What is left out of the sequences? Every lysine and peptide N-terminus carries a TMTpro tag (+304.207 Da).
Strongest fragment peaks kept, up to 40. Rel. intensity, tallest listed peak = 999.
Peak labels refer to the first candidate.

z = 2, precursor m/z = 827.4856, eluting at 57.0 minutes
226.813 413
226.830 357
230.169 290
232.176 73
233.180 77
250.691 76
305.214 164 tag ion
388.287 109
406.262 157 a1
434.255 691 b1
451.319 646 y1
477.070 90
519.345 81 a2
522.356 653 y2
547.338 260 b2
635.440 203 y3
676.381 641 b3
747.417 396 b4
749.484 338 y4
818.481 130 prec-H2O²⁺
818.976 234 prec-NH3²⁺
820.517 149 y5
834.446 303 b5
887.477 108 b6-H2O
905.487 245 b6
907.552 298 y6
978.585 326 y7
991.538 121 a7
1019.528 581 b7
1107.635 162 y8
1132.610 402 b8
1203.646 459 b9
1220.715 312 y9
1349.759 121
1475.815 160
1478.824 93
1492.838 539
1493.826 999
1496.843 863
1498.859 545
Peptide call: ELEASANIAK
Probability correct: 99%
Elemental formula: C60[13C]14H126N14[15N]4O23 | Monoisotopic mass: 1652.9594 Da | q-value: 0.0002 | From protein: 7-cyano-7-deazaguanine synthase (queC, Q6MKZ5) | Protein positions: 47-56 | Taxon: Bdellovibrio bacteriovorus

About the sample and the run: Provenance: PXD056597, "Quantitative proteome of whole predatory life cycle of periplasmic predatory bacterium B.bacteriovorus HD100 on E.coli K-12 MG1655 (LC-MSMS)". The sample originates from Bdellovibrio bacteriovorus HD100. Proteolysis was carried out with trypsin. Data were collected on Orbitrap Fusion Lumos.